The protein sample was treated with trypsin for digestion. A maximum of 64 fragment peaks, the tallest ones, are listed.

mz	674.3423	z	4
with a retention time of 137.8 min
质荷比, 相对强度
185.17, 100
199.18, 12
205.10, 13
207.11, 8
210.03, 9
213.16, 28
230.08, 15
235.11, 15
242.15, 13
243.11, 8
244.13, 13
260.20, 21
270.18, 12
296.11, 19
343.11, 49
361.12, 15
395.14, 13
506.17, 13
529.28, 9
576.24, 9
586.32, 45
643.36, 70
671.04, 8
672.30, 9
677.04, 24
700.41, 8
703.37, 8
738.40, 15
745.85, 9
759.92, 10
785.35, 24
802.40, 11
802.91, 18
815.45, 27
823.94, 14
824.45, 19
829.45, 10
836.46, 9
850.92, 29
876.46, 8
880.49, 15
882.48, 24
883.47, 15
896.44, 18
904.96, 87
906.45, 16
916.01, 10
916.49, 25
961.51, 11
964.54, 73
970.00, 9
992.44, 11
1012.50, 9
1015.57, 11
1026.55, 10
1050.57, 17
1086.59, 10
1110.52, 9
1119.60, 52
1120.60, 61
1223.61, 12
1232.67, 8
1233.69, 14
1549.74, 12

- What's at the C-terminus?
  K (lysine).

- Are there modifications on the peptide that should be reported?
  Yes; carbamidomethylation on C3.

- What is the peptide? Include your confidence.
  {"EAC[Carbamidomethyl]YAATPAIQLAKDYLATRPNEK": "secure, 99%"}

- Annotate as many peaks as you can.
  y4++ = 244.13, b3-H2O = 343.11, b3 = 361.12, internal AC[Carbamidomethyl]Y = 395.14, b4-H2O = 506.17, y5 = 643.36, y18+++ = 677.04, y12++ = 703.37, y13++ = 759.92, b15++ = 802.40, y7 = 815.45, y14++ = 823.94, y15++ = 880.49, y16++ = 916.01, y17++ = 964.54, y19++ = 1050.57